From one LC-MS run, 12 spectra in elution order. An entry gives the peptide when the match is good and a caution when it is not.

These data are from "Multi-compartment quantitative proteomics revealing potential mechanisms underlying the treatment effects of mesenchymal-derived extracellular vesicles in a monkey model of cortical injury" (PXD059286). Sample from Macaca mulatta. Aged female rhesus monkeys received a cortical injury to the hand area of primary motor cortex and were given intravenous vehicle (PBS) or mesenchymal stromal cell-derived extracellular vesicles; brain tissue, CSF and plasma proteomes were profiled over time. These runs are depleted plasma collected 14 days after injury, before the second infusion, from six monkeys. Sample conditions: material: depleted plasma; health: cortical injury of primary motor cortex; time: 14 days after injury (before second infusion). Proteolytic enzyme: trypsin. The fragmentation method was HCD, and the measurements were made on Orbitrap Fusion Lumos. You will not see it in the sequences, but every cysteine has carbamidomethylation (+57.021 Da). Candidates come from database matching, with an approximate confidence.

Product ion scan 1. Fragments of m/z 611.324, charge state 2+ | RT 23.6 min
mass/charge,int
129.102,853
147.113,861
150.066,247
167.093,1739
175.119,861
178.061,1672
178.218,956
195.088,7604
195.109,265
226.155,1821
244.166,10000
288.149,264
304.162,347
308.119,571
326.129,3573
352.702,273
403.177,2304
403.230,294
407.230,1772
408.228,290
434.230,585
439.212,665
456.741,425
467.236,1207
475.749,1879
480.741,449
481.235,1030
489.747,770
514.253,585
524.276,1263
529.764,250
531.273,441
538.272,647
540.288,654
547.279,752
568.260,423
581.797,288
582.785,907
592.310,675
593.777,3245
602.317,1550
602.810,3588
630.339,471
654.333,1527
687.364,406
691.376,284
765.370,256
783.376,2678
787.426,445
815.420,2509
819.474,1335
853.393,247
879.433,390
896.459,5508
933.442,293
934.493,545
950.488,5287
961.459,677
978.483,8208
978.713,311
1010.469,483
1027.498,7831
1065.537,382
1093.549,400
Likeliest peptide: RMDKVGQYPK
Certainty: very strong, 99%
Theoretical neutral mass: 1220.6336 Da
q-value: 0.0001
Observed mass: 1220.633 Da
Residues the ladder does not order: none
Matched peaks:
129.102	y1-H2O
147.113	y1
226.155	y2-H2O
244.166	y2
288.149	b2
403.177	b3
407.230	y3
480.741	b8-H2O^2
481.235	b8-NH3^2
489.747	b8^2
529.764	b9-NH3^2
531.273	b4
538.272	b9^2
592.310	y5
602.317	precursor-H2O^2
602.810	precursor-NH3^2
630.339	b5
687.364	b6
691.376	y6
787.426	a7
815.420	b7
819.474	y7
934.493	y8
950.488	a8
961.459	b8-NH3
978.483	b8
1065.537	y9
Probably co-isolated: GHMLENHVER (2+, m/z 611.29): y1 175.119, b2 195.088, y2 304.162, b3 326.129, y3 403.230, b4 439.212, y4 540.288, b5 568.260, y5 654.333, y6 783.376, y7 896.459, y8 1027.498

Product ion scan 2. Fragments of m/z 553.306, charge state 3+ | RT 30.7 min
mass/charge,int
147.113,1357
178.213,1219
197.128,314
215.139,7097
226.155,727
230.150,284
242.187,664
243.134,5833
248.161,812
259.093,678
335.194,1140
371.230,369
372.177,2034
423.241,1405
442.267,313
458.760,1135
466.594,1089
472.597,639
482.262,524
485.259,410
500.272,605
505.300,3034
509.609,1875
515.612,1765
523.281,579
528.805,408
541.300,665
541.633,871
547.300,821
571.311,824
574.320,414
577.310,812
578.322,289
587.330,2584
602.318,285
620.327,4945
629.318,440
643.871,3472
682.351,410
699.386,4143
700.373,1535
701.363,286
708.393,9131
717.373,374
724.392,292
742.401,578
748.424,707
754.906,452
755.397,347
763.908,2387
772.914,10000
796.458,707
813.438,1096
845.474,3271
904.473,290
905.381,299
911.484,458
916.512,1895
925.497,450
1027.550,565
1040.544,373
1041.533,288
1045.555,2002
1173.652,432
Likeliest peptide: LEEVGGASLAQLEITK
Certainty: strong, 85%
Theoretical neutral mass: 1656.8934 Da
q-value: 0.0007
Observed mass: 1656.896 Da
Residues the ladder does not order: V4-I14
Matched peaks:
147.113	y1
215.139	a2
230.150	y2-H2O
243.134	b2
248.161	y2
259.093	int EE
372.177	b3
472.597	y14^3
515.612	y15^3
528.805	y10-NH3^2
547.300	precursor-H2O^3
643.871	y13^2
699.386	y14-H2O^2
708.393	y14^2
763.908	y15-H2O^2
772.914	y15^2

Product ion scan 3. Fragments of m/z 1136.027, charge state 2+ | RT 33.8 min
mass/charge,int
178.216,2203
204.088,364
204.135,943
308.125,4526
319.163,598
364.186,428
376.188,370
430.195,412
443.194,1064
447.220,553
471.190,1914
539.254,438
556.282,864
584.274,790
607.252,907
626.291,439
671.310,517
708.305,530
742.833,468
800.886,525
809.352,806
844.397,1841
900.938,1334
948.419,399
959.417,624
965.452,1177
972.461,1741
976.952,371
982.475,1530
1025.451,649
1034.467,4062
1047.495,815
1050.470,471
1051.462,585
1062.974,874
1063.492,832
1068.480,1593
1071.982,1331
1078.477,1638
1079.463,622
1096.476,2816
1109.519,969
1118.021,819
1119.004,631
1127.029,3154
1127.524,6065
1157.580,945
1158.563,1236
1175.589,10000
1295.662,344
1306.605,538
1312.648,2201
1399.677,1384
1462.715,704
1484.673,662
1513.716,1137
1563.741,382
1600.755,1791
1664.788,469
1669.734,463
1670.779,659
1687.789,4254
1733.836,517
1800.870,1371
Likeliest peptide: SGYYLSSNSHPLRTTCQDGK
Certainty: very strong, 99%
Theoretical neutral mass: 2270.0386 Da
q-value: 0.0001
Observed mass: 2270.039 Da
Residues the ladder does not order: S1-Y3, P11-L12
Matched peaks:
204.135	y2
308.125	b3
319.163	y3
364.186	int YLS
430.195	y4-NH3
443.194	a4
447.220	y4
471.190	b4
556.282	a5
584.274	b5
607.252	y5
671.310	b6
708.305	y6
800.886	y14^2
809.352	y7
844.397	y15^2
900.938	y16^2
948.419	y8-NH3
959.417	b9
965.452	y8
976.952	b17^2
982.475	y17^2
1025.451	b18-H2O^2
1034.467	b18^2
1062.974	b19^2
1068.480	a10
1078.477	b10-H2O
1096.476	b10
1127.029	precursor-H2O^2
1127.524	precursor-NH3^2
1157.580	y10-H2O
1158.563	y10-NH3
1175.589	y10
1306.605	b12
1312.648	y11
1399.677	y12
1462.715	b13
1513.716	y13
1600.755	y14
1664.788	b15
1670.779	y15-NH3
1687.789	y15
1800.870	y16

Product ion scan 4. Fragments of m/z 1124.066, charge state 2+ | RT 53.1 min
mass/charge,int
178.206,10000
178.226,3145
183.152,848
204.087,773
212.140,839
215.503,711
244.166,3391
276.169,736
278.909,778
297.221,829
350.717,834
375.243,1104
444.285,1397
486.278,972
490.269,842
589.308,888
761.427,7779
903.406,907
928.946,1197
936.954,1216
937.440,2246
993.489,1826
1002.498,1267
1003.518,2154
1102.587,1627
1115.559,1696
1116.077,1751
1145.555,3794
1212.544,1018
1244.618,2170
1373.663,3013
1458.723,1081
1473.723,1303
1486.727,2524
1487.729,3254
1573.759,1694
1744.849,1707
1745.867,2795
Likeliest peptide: KFVQGNTVEVSCHPGYSLPK
Certainty: very strong, 99%
Theoretical neutral mass: 2246.1154 Da
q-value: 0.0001
Observed mass: 2246.117 Da
Residues the ladder does not order: K1-F2, G5-N6, T7-V8, S11-H13, P14-Y16, S17-L18, P19-K20
Matched peaks:
244.166	y2
276.169	b2
375.243	b3
444.285	y4
486.278	b4-NH3
761.427	y7
936.954	y17^2
937.440	b17-NH3^2
993.489	b18-H2O^2
1002.498	b18^2
1003.518	b9
1102.587	b10
1115.559	precursor-NH3^2
1145.555	y10
1244.618	y11
1373.663	y12
1458.723	a13
1486.727	b13
1487.729	b13 13C
1573.759	y14
1744.849	y16
1745.867	y16 13C

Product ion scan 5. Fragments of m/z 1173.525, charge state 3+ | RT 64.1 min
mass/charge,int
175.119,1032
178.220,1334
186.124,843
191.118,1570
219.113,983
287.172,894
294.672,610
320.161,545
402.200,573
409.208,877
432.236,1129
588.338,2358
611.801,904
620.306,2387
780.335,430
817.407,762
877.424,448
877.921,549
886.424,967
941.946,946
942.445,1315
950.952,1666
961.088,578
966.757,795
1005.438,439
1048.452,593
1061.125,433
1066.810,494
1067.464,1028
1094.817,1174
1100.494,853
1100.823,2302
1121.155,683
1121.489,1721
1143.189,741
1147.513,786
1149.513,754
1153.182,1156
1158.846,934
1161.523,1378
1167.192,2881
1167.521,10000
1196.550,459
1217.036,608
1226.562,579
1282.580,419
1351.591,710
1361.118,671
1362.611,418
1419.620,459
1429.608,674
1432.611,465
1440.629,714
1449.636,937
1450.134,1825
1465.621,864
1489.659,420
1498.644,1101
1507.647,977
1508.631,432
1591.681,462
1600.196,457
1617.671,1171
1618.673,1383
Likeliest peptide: unknown
Observed mass: 3517.553 Da

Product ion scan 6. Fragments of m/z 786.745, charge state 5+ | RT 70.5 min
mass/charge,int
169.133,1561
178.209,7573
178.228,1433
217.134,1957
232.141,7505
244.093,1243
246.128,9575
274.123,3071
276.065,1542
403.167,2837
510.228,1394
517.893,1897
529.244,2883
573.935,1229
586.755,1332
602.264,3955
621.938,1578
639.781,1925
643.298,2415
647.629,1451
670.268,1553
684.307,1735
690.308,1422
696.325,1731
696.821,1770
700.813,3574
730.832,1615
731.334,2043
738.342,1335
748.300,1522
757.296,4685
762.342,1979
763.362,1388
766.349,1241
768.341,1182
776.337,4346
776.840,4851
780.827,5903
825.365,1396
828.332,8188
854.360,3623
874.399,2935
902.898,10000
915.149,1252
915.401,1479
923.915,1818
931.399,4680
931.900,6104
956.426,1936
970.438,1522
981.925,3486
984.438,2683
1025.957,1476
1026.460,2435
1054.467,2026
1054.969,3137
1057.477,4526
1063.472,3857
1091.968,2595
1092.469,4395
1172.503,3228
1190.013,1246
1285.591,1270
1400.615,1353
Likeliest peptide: CLEVEGHRLCHCPVGYTGPFCDLDTKASCYDGR
Certainty: very strong, 99%
Theoretical neutral mass: 3928.6848 Da
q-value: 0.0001
Observed mass: 3928.689 Da
Residues the ladder does not order: C1-L2, V4-H7, R8-H11, P13-V14, Y30-D31, G32-R33
Matched peaks:
232.141	y2
246.128	a2
274.123	b2
276.065	int CD
403.167	b3
510.228	y4
517.893	b12^3
529.244	y9^2
586.755	y10^2
643.298	y11^2
670.268	y5
690.308	b17^3
696.325	b11^2
696.821	b11^2 13C
700.813	y12^2
748.300	int PFCDLD
757.296	y6
776.337	b12^2
776.840	b12^2 13C
780.827	y13^2
825.365	b7
828.332	y7
854.360	y14^2
874.399	b14^2
902.898	b15^2
931.399	y16^2
931.900	y16^2 13C
956.426	y8
981.925	y17^2
984.438	b16^2
1025.957	b17-H2O^2
1026.460	b17-NH3^2
1054.467	b18-H2O^2
1054.969	b18-NH3^2
1057.477	y9
1063.472	b18^2
1091.968	y19^2
1092.469	y19^2 13C
1172.503	y10
1190.013	y21^2
1285.591	y11
1400.615	y12

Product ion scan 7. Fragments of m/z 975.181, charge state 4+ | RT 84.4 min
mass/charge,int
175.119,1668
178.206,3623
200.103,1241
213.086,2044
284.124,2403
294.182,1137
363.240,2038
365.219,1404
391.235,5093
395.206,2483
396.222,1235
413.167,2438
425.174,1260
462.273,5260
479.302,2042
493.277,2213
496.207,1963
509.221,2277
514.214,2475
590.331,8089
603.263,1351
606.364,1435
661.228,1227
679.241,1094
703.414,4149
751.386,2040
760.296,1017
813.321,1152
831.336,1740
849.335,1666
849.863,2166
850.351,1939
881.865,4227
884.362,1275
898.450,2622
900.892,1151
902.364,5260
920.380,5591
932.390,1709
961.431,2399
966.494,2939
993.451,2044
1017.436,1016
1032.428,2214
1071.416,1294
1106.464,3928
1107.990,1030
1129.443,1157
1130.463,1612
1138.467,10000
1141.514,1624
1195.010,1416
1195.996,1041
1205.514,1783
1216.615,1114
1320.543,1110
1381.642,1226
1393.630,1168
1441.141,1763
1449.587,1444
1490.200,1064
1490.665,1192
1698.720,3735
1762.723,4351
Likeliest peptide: CSGTEGSVAAPPPVAQLPDAETPSEEDCM[Oxidation]FGNGKGYR
Certainty: strong, 90%
Theoretical neutral mass: 3896.6928 Da
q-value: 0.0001
Source protein: Plasminogen (PLG, P12545)
Observed mass: 3896.695 Da
Residues the ladder does not order: C1-S7, V8-A9, P12-A15, P18-D19, A20-E21, P23-E25, C28-M29, G31-K34, G35-Y36
Matched peaks:
175.119	y1
200.103	int AQ
213.086	int PD
284.124	int PDA
294.182	int PPV
365.219	int PPVA
391.235	int PPPV
395.206	y3
396.222	int PVAQ
413.167	int PDAE
462.273	int PPPVA
493.277	int PPVAQ
514.214	int PDAET
590.331	int PPPVAQ
603.263	y10^2
606.364	int PPVAQL
661.228	b7-H2O
679.241	b7
751.386	y7
760.296	b8-H2O
831.336	b9-H2O
849.335	b9
849.863	y15-CH4SO^2
881.865	y15^2
898.450	y8
902.364	b10-H2O
920.380	b10
932.390	y16^2
993.451	y27^3
1017.436	b11
1032.428	y18^2
1106.464	y20-CH4SO^2
1138.467	y20^2
1195.010	y21^2
1205.514	y10
1320.543	y11
1381.642	b15
1441.141	y26^2
1449.587	y12
1698.720	y15-CH4SO
1762.723	y15

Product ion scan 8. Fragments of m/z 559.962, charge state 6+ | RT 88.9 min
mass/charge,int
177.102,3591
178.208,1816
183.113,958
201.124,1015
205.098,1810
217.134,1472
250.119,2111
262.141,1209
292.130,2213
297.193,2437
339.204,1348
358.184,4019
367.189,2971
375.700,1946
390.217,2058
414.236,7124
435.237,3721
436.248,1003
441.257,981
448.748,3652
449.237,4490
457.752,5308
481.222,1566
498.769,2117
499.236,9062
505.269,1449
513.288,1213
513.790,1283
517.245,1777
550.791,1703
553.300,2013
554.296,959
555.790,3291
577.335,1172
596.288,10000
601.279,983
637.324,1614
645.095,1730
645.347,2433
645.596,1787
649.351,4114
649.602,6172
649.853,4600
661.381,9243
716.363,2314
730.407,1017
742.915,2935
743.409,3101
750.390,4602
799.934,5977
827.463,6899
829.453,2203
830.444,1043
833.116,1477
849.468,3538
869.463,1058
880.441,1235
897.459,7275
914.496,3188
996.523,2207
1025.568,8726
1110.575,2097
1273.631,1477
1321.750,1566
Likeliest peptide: EVKCPFPLRPDNGFVNYPAKPVLYYKDK
Certainty: strong, 90%
Theoretical neutral mass: 3353.7271 Da
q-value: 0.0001
Source protein: Beta-2-glycoprotein 1 (EGK_08894, G7NJA8)
Observed mass: 3353.728 Da
Residues the ladder does not order: E1-C4, F6-P7, L8-F14, P18-A19, P21-V22, Y25-K26, D27-K28
Matched peaks:
177.102	int GF-CO
201.124	a2
205.098	int GF
250.119	b4-H2O^2
262.141	y2
297.193	int PAK
339.204	b3-H2O
441.257	y11^3
499.236	b4-H2O
513.288	y8^2
513.790	y8^2 13C
517.245	b4
553.300	y4
555.790	b9-NH3^2
577.335	y9^2
596.288	b5-H2O
661.381	y11^2
716.363	y5
742.915	y12^2
799.934	y13^2
829.453	y6
833.116	y21^3
849.468	y14^2
914.496	y23^3
1025.568	y8
1110.575	b9-NH3
1321.750	y11

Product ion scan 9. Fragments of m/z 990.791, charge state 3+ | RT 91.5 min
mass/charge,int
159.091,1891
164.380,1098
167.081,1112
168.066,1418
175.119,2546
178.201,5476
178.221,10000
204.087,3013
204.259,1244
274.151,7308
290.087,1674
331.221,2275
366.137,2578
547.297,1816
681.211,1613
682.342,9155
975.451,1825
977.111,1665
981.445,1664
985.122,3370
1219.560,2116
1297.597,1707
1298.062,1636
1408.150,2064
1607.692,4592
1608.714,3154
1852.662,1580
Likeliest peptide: SSWSMREANVACLDLGFQQGADSERR
Certainty: weak, 60%
Observed mass: 2969.351 Da
Matched peaks:
159.091	imm. W
175.119	y1
274.151	y4^2
331.221	y2
547.297	y4
682.342	y12^2
985.122	precursor-NH3^3
1219.560	b11
1607.692	b14

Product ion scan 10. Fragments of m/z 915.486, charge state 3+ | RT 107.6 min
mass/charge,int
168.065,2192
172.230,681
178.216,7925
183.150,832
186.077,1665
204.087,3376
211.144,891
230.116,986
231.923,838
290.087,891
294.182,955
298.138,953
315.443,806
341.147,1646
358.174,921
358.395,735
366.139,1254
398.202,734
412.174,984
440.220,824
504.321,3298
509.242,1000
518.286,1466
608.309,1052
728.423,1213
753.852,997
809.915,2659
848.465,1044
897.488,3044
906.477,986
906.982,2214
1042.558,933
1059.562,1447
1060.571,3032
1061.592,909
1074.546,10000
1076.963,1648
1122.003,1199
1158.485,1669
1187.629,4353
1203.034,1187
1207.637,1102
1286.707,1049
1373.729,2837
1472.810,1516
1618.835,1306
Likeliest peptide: not identified
Observed mass: 2743.436 Da

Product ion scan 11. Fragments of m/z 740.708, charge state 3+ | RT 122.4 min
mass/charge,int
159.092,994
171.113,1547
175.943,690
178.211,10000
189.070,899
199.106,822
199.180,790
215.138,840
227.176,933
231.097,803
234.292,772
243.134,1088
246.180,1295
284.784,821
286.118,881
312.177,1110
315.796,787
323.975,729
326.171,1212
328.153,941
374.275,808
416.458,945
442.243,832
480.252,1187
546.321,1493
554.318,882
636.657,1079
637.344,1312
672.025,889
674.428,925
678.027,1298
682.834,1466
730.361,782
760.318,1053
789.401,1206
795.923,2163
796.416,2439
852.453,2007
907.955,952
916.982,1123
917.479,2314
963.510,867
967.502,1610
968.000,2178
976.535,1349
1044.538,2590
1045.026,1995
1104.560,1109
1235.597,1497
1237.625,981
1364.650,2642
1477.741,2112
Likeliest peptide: unassigned
Observed mass: 2219.102 Da

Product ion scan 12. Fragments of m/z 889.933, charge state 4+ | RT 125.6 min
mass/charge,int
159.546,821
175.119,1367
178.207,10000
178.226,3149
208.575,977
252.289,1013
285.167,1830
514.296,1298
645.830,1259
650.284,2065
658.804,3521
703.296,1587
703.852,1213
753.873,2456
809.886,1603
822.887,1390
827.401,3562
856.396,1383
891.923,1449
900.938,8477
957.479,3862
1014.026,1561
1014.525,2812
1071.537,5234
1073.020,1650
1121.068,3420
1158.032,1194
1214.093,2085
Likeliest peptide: QRPPDFDTSSNAVDLLFFTDESGDSRGWKLR
Certainty: strong, 90%
Theoretical neutral mass: 3555.7019 Da
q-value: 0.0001
Observed mass: 3555.703 Da
Residues the ladder does not order: Q1-R2, P3-D7, T8-A12, T19-D20, E21-L30
Matched peaks:
175.119	y1
285.167	b2
645.830	y11^2
650.284	b12-NH3^2
658.804	b12^2
753.873	y13^2
827.401	y14^2
856.396	b7
891.923	y15-H2O^2
900.938	y15^2
957.479	y16^2
1014.026	y17^2
1014.525	y17^2 13C
1071.537	y18^2
1121.068	y19^2